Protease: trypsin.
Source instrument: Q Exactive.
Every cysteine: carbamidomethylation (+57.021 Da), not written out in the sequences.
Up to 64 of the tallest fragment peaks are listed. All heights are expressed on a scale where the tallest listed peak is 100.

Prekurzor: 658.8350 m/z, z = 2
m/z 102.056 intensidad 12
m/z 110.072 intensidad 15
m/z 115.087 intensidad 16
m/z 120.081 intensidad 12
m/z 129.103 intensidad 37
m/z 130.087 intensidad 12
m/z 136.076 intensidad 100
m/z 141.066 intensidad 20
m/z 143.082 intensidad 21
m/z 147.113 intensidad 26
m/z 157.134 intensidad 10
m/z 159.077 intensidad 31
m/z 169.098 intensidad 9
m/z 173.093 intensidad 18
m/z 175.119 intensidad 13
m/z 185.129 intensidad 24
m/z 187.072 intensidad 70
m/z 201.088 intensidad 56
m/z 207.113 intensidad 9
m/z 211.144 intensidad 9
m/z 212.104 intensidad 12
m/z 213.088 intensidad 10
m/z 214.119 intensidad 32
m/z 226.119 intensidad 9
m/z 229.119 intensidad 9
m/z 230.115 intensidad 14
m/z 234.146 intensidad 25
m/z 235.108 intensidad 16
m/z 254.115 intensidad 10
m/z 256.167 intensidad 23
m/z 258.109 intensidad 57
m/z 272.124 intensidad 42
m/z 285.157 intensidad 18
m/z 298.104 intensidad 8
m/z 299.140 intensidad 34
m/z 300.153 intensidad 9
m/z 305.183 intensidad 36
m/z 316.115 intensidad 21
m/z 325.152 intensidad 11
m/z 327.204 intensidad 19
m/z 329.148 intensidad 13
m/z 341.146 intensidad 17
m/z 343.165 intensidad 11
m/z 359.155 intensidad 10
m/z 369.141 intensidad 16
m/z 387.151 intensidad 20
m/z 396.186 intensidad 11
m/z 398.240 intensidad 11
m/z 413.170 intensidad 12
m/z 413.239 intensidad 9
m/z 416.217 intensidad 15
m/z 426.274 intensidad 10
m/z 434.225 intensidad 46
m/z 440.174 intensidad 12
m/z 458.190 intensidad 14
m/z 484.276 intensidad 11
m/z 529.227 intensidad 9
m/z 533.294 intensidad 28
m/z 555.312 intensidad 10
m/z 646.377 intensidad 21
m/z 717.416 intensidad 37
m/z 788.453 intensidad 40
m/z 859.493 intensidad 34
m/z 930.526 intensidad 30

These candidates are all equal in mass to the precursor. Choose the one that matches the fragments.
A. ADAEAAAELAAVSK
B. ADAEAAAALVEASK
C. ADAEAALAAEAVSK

B fits best.

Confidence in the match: secure
Fragment matches: 102.056 is immonium E, 115.087 is internal AA-CO, 129.103 is y1-H2O, 130.087 is y1-NH3, 143.082 is internal AA, 147.113 is y1, 157.134 is internal AL-CO, 159.077 is a2, 173.093 is internal AE-CO, 185.129 is internal AL, 187.072 is b2, 201.088 is internal AE, 214.119 is internal AAA, 229.119 is internal VE, 230.115 is a3, 234.146 is y2, 254.115 is internal AEA-H2O, 256.167 is internal AAL, 258.109 is b3, 272.124 is internal AEA, 285.157 is internal AAAA, 298.104 is internal DAE-H2O, 305.183 is y3, 316.115 is internal DAE, 327.204 is internal AAAL, 343.165 is internal AEAA, 359.155 is a4, 369.141 is b4-H2O, 387.151 is b4, 413.239 is internal ALVE, 416.217 is y4-H2O, 434.225 is y4, 440.174 is b5-H2O, 458.190 is b5, 529.227 is b6, 533.294 is y5, 646.377 is y6, 717.416 is y7, 788.453 is y8, 859.493 is y9, 930.526 is y10